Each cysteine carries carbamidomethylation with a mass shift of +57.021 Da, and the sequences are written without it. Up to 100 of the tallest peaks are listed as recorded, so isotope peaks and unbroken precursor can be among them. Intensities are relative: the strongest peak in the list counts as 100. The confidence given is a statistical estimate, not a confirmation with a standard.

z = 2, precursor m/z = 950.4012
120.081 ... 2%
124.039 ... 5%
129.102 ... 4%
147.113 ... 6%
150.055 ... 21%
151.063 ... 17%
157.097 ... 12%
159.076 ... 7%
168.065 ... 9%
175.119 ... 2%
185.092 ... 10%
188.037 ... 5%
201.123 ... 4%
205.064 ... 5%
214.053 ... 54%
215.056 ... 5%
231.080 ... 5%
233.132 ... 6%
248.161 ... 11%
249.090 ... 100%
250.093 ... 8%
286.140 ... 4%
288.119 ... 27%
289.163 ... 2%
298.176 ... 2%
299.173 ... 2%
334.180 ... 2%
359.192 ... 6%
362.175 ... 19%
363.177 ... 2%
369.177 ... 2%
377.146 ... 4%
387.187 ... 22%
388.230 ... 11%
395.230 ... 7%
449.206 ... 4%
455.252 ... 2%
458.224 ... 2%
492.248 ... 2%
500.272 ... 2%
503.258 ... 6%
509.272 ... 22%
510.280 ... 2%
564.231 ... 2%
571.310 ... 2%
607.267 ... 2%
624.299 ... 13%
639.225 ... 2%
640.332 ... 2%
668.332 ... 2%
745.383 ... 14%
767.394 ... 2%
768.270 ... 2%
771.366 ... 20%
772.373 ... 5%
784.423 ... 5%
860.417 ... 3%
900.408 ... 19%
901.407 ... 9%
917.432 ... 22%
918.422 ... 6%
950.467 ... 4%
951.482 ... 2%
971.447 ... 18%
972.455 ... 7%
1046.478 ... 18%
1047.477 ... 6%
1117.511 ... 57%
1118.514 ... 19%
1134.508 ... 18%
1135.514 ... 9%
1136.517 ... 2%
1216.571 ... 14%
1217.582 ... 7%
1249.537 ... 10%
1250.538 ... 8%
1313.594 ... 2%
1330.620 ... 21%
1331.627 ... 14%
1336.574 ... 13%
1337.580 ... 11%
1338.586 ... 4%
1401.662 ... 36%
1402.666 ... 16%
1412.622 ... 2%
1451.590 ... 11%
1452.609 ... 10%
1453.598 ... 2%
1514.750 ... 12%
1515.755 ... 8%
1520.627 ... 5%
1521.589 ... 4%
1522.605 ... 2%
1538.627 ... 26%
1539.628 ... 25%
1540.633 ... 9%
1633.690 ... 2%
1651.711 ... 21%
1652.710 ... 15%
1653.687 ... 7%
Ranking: {"TM(ox)ISDSDYAEFDNFTK": "99%"}
Elemental formula: C82H118N18O32S | Theoretical neutral mass: 1898.7880 Da | Error: -0.1 ppm | Share of listed intensity explained: 47% | Protein match: Large ribosomal subunit protein uL4 C-terminal domain-containing protein (LOC101259570, A0A3Q7HW81) | Position in protein: 385-400 | Taxon: Solanum lycopersicum
Fragment ions: 120.081 [immonium F], 129.102 [y1-H2O+], 147.113 [y1+], 185.092 [b2-CH4SO+], 201.123 [IS internal], 231.080 [b2-H2O+], 248.161 [y2+], 249.090 [b2+], 250.093 [b2+ M+1], 298.176 [b3-CH4SO+], 334.180 [a3+], 362.175 [b3+], 363.177 [b3+ M+1], 377.146 [FDN internal], 395.230 [y3+], 449.206 [b4+], 492.248 [y4-NH3+], 509.272 [y4+], 564.231 [b5+], 607.267 [y5-NH3+], 624.299 [y5+], 771.366 [y6+], 772.373 [y6+ M+1], 900.408 [y7+], 901.407 [y7+ M+1], 971.447 [y8+], 972.455 [y8+ M+1], 1134.508 [y9+], 1135.514 [y9+ M+1], 1136.517 [y9+ M+2], 1249.537 [y10+], 1250.538 [y10+ M+1], 1336.574 [y11+], 1337.580 [y11+ M+1], 1338.586 [y11+ M+2], 1451.590 [y12+], 1520.627 [y13-H2O+], 1521.589 [y13-NH3+], 1538.627 [y13+], 1539.628 [y13+ M+1], 1540.633 [y13+ M+2], 1633.690 [y14-H2O+], 1651.711 [y14+], 1652.710 [y14+ M+1]
Another precursor seems to contribute: TGEVIANVAEGDLEDVNR, charge 2, m/z 950.97; its peaks: 159.076 [b2+], 175.119 [y1+], 288.119 [b3+], 289.163 [y2+], 387.187 [b4+], 388.230 [y3+], 500.272 [b5+], 503.258 [y4+], 571.310 [b6+], 745.383 [y6+], 784.423 [b8+], 917.432 [y8+], 1046.478 [y9+], 1117.511 [y10+], 1330.620 [y12+], 1401.662 [y13+], 1514.750 [y14+]

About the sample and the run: Material from Solanum lycopersicum was analysed. Experimental condition: strain: Micro-Tom; material: stamens from 10 mm floral buds. The digestion used trypsin. Mass spectrometer used: Q Exactive.